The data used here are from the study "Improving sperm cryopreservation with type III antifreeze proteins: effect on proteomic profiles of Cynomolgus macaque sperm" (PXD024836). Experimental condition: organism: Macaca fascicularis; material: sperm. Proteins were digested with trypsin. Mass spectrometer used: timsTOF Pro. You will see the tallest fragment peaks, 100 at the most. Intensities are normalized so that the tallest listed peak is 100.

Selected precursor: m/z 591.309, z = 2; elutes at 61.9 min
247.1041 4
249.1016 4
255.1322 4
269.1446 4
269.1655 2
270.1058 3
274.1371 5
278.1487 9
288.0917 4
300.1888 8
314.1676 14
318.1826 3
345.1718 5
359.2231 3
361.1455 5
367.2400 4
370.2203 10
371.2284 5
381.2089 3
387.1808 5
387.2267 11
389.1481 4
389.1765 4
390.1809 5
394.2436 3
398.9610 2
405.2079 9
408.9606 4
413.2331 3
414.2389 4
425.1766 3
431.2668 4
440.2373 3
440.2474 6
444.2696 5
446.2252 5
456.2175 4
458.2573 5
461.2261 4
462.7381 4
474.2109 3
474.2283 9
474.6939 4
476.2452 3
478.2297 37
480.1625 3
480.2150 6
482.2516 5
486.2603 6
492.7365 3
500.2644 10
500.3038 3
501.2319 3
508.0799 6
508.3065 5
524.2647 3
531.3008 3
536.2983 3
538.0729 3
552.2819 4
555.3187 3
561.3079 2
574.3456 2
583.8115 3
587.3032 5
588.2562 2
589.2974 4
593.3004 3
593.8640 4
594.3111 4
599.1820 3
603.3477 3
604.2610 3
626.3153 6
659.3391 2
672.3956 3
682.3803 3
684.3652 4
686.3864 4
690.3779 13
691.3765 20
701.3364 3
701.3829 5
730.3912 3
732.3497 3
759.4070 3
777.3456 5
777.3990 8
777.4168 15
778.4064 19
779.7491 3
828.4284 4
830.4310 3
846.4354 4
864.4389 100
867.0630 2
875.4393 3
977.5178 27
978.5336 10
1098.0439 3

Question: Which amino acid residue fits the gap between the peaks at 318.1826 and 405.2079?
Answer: Subtraction gives 87.0253, which matches the residue mass of serine (S) (87.0320).

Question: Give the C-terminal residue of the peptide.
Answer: Residue: lysine (K).

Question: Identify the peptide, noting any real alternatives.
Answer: GFLSSVIAEMK (confidence 0.99)

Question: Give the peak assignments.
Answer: 864.4389 -> y8, 478.2297 -> y4, 977.5178 -> y9, 777.4168 -> y7, 314.1676 -> int. IAE, 690.3779 -> y6, 278.1487 -> y2, 474.2283 -> b5-H2O, 405.2079 -> b4, 300.1888 -> int. SVI, 274.1371 -> int. SSV, 686.3864 -> b7-H2O, 389.1765 -> y3-H2O, 846.4354 -> y8-H2O, 759.4070 -> y7-H2O, 413.2331 -> int. VIAE, 318.1826 -> b3

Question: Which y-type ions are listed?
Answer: y2, y4, y6, y7, y8 and y9.

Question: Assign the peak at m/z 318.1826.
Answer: m/z 318.1826 is identified as b3, representing the first 3 residues (GFL), charge 1+.

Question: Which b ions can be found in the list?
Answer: b3 and b4.